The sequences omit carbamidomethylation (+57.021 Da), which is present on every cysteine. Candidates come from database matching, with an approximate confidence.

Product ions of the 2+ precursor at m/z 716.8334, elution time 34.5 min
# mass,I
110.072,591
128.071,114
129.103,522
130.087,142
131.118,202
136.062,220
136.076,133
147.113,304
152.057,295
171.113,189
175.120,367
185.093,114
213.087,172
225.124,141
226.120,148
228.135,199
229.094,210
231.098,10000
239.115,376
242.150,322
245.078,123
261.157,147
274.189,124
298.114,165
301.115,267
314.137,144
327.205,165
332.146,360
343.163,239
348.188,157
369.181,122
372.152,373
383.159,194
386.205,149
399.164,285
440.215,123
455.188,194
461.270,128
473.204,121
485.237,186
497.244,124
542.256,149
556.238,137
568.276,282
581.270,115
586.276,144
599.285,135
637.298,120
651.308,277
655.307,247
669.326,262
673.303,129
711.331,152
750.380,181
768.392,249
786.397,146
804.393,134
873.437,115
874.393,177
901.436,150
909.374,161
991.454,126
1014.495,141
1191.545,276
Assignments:
231.098,y2 +PD
332.146,y3 +T
171.113,b2 +IG
228.135,b3 +G
343.163,b4 +D
485.237,b6 +AA
786.397,b9 +TTV
1014.495,b11 +NN
213.087,y2-H2O
314.137,y3-H2O
568.276,b7-H2O
669.326,b8-H2O
768.392,b9-H2O
229.094,int. NN
301.115,int. GGDA
Proposed sequence: IGGDAATTVNNSTPD
Match probability: 99%
Alternative assignments: none close
Calculated monoisotopic mass: 1431.6478 Da
Precursor mass error: +3.1 ppm
Explained intensity: 58%
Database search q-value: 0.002
From protein: Far upstream element-binding protein 2 (KHSRP, Q92945)
Residues: 88-102
Species: Homo sapiens
Precursor neutral mass: 1431.652 Da
Peptide ends: one end was not made by the enzyme
Stretches of unproven order: I1-G2, T7-V9, P14-D15

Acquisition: Origin (species): Homo sapiens. Experimental condition: time: 3 h; method: label-free. Proteins were digested with trypsin. Fragmentation = HCD.